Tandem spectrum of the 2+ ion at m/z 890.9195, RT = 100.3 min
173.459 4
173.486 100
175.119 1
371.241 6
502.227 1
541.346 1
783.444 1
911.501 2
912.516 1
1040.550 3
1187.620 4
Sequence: DAFC[Carboxymethyl]VFEQNQGLPVR
Confidence: high
Chemical formula: C78H117N21O25S
Monoisotopic mass: 1779.8250 Da
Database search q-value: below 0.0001
Observed mass: 1779.824 Da
Residues the ladder does not order: D1-V5, N9-Q10, G11-L12, P13-V14
Assigned peaks: {"175.119": "y1", "371.241": "y3", "541.346": "y5", "783.444": "y7", "911.501": "y8", "1040.550": "y9", "1187.620": "y10"}

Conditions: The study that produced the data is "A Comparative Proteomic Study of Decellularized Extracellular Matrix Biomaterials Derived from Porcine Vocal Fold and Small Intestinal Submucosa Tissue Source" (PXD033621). The sample was sourced from Sus scrofa. Conditions of this sample: material: vocal fold; treatment: native (not decellularized). The digestion used trypsin. The spectra were recorded on Orbitrap Fusion.